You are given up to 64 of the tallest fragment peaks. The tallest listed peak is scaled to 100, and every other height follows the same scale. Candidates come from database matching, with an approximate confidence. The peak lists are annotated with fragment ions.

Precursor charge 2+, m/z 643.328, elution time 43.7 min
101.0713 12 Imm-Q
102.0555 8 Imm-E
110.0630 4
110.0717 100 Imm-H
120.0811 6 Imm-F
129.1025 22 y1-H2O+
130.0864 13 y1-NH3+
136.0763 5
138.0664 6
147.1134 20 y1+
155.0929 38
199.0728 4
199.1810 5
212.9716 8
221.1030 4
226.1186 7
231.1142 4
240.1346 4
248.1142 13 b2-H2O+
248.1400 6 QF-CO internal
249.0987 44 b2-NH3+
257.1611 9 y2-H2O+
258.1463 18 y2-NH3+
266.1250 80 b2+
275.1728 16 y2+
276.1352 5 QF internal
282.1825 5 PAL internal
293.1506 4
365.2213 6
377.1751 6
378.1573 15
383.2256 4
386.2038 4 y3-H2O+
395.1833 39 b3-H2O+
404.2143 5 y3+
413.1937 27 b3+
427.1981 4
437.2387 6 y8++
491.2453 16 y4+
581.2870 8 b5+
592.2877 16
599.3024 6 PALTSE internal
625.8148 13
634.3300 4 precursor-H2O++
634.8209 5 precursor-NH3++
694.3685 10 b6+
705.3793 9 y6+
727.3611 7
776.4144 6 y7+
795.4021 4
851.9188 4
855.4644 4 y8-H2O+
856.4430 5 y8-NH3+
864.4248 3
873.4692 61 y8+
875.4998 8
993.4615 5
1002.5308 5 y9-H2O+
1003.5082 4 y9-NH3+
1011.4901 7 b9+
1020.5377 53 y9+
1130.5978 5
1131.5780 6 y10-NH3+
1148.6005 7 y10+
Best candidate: HQFPALTSEQK 99%
Modified residues: none
Elemental formula: C57H88N16O18
Explained intensity: 78%
Protein match: Fructose-bisphosphate aldolase B (ALDOB, Q3T0S5)
Residues: 3-13
Organism: Bos taurus
Cleavage: one end was not made by the enzyme

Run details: The sample under study is from Bos taurus. Recorded for this sample: strain: German Holstein; material: kidney cortex and medulla; medium: total mixed ration, 15% crude protein. The peptides come from proteins digested with trypsin. Instrument = Q Exactive HF.